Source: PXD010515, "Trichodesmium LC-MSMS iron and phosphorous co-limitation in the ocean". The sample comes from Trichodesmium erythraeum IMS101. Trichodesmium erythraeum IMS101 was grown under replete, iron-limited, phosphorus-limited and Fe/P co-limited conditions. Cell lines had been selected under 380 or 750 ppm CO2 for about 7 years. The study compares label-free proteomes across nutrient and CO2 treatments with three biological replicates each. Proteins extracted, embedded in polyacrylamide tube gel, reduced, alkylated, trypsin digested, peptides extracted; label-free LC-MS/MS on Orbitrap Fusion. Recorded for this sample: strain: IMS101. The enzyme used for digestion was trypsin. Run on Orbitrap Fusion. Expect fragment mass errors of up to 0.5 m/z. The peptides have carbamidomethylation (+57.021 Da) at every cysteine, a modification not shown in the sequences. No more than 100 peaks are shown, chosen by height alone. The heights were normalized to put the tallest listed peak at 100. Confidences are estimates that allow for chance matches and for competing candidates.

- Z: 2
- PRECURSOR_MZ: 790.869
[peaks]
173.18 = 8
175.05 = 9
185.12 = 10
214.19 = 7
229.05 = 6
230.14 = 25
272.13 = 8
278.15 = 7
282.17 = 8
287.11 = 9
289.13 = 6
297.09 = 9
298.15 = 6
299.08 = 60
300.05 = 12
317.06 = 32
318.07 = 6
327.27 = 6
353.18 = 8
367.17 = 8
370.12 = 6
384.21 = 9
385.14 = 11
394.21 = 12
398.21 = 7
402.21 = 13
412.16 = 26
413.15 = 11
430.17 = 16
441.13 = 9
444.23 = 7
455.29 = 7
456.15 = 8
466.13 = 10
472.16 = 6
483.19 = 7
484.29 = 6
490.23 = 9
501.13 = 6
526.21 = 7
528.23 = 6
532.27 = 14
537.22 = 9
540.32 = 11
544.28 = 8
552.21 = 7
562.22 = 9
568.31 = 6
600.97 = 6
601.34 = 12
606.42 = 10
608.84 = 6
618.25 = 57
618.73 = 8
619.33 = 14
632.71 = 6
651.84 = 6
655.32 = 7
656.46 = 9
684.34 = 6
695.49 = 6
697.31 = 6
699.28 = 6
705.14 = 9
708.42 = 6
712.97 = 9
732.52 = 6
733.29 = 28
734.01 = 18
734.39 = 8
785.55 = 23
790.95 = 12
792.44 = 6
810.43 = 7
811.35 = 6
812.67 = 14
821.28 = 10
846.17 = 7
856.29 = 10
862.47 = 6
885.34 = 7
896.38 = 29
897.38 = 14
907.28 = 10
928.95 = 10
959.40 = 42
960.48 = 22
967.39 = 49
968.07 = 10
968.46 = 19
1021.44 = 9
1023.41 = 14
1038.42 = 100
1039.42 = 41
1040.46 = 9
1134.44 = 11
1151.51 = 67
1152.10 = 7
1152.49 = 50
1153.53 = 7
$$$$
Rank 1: DNSIIAAYDQSNNR
P(correct): 99%
PTMs: none; Monoisotopic mass: 1579.7227 Da; Explained intensity: 45%; Cleavages seen: 10 of 13; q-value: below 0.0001
Assignments: 175.05 (y1), 230.14 (b2), 272.13 (y2-NH3), 299.08 (b3-H2O), 317.06 (b3), 385.14 (y3-H2O), 402.21 (a4), 412.16 (b4-H2O), 430.17 (b4), 472.16 (y4-H2O), 490.23 (y4), 526.21 (b5-NH3), 618.25 (y5), 733.29 (y6), 896.38 (y7), 897.38 (y7 iso1), 967.39 (y8), 1021.44 (y9-NH3), 1038.42 (y9), 1039.42 (y9 iso1), 1134.44 (y10-NH3), 1151.51 (y10)